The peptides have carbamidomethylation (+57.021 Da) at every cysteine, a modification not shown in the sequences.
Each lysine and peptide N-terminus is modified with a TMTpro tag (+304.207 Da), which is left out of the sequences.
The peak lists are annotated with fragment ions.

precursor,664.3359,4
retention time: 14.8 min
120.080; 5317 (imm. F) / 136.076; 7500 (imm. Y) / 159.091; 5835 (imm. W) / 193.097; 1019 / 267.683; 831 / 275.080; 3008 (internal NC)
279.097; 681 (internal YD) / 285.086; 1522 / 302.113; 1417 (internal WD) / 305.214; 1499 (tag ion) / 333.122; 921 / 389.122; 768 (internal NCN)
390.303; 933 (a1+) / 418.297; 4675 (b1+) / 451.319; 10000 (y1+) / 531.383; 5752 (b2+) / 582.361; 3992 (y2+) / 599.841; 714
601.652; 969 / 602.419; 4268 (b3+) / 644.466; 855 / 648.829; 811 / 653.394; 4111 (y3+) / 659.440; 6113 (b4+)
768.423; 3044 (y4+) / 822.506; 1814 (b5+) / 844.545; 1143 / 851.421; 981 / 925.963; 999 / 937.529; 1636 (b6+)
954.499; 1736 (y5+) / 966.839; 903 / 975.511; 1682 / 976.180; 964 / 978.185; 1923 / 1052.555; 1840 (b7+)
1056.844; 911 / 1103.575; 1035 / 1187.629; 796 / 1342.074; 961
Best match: LLAGYDDFNCNIWDAMK (prob. 0.99)
Precursor error: -0.8 ppm | Explained intensity: 79% | Bonds covered: 12 of 16 | Protein's organism: Homo sapiens | Measured neutral mass: 2653.314 Da | Stretches of unproven order: F8-I12

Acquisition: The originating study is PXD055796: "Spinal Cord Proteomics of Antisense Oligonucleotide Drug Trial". Source organism: Homo sapiens. The digesting enzyme was trypsin. The fragmentation method was HCD, and the measurements were made on Orbitrap Astral.